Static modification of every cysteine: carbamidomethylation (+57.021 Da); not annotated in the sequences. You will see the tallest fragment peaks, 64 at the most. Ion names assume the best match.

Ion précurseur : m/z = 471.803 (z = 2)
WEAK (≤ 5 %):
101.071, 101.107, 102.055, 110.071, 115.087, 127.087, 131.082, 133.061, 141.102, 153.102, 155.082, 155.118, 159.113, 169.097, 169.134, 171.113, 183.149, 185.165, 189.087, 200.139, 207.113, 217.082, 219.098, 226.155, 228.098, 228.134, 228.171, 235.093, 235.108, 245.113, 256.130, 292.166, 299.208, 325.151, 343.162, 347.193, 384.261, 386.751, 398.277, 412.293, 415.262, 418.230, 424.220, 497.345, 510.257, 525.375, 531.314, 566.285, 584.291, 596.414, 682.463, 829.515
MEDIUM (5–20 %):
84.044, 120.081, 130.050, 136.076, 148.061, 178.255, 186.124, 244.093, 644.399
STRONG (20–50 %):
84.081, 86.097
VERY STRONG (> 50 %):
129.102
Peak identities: 148.06 = y1 +E; 219.10 = y2 +A; 347.19 = y3 +K; 418.23 = y4 +A; 531.31 = y5 +L; 644.40 = y6 +L; 386.75 = y7 2+ +K; 829.52 = y8 +G; 415.26 = y8 2+; 171.11 = b2 +IG; 299.21 = b3 +K; 412.29 = b4 +L; 525.38 = b5 +L; 596.41 = b6 +A; 398.28 = b8 2+ +KA; 130.05 = y1-H2O; 153.10 = b2-H2O; 384.26 = internal LAKA; 84.04 = imm(E-H2O); 84.08 = imm(K-NH3); 86.10 = imm(L/I); 101.11 = imm(K); 102.06 = imm(E)
Potential peptides: {"IGKLLAKAE": "confident"}
Calculated monoisotopic mass: 941.5910 Da | Cleavages seen: 8 of 8 | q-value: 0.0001 | Order not shown by the fragments: none

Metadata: Sample origin: Homo sapiens. Sample conditions: material: cell lysate affinity pull-down; extract: anti-HA pull-down. The digest was prepared with Glu-C. MS/MS on Orbitrap Fusion Lumos, fragmentation by HCD.